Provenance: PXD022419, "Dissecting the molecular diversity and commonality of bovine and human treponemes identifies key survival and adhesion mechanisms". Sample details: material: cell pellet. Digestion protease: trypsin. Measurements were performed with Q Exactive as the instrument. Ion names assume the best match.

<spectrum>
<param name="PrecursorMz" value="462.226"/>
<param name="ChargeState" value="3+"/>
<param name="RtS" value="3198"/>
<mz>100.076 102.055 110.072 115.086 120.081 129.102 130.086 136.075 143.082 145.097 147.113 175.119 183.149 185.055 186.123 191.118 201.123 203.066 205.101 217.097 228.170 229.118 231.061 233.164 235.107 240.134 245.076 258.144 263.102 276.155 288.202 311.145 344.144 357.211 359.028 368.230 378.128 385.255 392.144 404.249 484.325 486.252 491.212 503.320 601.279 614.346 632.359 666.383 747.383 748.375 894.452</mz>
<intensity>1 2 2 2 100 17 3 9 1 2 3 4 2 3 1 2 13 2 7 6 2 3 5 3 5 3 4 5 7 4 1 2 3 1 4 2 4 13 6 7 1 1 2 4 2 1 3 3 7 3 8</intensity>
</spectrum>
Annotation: 102.055 (immonium E), 120.081 (immonium F), 129.102 (y1-H2O), 130.086 (y1-NH3), 147.113 (y1), 201.123 (DL-CO internal), 203.066 (DD-CO internal), 228.170 (VK internal), 229.118 (DL internal), 231.061 (DD internal), 235.107 (a2), 245.076 (DE internal), 258.144 (y2-H2O), 263.102 (b2), 276.155 (y2), 344.144 (DDL internal), 357.211 (EVK internal), 378.128 (b3), 392.144 (FDE internal), 404.249 (y3), 486.252 (EVKE internal), 491.212 (b4), 503.320 (y4), 614.346 (y5-H2O), 632.359 (y5), 747.383 (y6), 894.452 (y7)
Sequence: FDDLFDEVKEK
Est. probability: 99%
Modifications: none | Chemical formula: C63H93N13O22 | Monoisotopic mass: 1383.6558 Da | Explained intensity: 74% | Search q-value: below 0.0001 | From protein: Pyruvate, phosphate dikinase (HMPREF9195_01459, A0AA87NQM2) | Position in protein: 158-168 | Observed mass: 1383.656 Da